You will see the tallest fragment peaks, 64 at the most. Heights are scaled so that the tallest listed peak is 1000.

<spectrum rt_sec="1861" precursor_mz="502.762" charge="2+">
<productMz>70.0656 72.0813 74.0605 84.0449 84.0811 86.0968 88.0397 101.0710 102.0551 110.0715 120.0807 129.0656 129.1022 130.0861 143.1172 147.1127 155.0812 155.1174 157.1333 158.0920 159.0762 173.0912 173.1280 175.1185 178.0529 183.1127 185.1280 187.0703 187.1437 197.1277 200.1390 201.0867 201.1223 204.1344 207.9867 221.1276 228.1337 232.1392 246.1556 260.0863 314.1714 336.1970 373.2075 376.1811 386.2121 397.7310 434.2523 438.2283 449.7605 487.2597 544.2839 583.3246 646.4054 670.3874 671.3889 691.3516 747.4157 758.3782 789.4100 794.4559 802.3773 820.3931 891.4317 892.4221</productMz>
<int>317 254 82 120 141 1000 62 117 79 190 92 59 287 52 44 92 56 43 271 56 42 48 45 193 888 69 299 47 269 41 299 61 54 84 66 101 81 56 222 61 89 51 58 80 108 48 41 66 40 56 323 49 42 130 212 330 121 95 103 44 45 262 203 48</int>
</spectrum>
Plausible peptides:
#1 IAEFGTGPGR	99%
Calculated mass: 1003.5087 Da | Cleavages seen: 8 of 9 | Species: Amycolatopsis mediterranei | Neutral mass: 1003.509 Da | Order not fixed by the main ion series: G7-P8
Fragment matches: {"immonium P": 70.07, "immonium T": 74.06, "immonium E-H2O": 84.04, "immonium L/I": 86.10, "immonium E": 102.06, "immonium F": 120.08, "int GP": 155.08, "a2": 157.13, "y1-NH3": 158.09, "int GT": 159.08, "int AE-CO": 173.09, "y1": 175.12, "b2": 185.13, "int AE": 201.09, "y2": 232.14, "b3": 314.17, "y4": 386.21, "y5": 487.26, "y6": 544.28, "y7": 691.35, "y8-H2O": 802.38, "y8": 820.39, "y9": 891.43}

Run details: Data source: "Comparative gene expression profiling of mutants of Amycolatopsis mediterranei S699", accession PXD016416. Taxon: Amycolatopsis mediterranei S699. Conditions of this sample: material: cells. The proteins had been digested by trypsin. What were the spectra measured on? Q Exactive.